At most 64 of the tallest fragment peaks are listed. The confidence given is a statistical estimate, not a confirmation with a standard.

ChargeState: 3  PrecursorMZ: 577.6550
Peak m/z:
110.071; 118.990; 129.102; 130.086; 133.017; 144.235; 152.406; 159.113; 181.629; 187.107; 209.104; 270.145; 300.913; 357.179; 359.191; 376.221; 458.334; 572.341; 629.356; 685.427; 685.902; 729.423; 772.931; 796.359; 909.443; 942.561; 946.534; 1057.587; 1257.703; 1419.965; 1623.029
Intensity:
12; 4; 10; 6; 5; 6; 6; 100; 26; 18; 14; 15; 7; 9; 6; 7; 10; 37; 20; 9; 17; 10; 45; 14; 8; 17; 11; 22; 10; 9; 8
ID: SVSSISIDEKLPVQTK
How sure: secure
Alternatives: none close
Modifications: none
Chemical formula: C75H131N19O27
Monoisotopic mass: 1729.9462 Da
Backbone bonds with an ion: 9 of 15
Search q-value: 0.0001
Observed mass: 1729.943 Da
Cleavage: one end was not made by the enzyme
Ion assignments:
376.22: y3
572.34: y5
685.43: y6
942.56: y8
1057.59: y9
1257.70: y11
629.36: y11^2
685.90: y12^2
729.42: y13^2
772.93: y14^2
187.11: b2
129.10: y1-H2O
130.09: y1-NH3
359.19: y3-NH3
159.11: a2

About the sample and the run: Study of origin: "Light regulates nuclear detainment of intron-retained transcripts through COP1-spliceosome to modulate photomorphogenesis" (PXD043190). Source species: Arabidopsis thaliana. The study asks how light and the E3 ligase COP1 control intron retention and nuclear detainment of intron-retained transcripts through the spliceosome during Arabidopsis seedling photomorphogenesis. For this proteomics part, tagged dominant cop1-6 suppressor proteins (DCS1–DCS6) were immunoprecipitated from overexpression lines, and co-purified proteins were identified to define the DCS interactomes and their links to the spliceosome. Conditions of this sample: genotype: DCS3 overexpression (HA tag); treatment: immunoprecipitation bait DCS3 (HA tag). Enzymatic digestion was performed using trypsin. Setup: Orbitrap Fusion, HCD.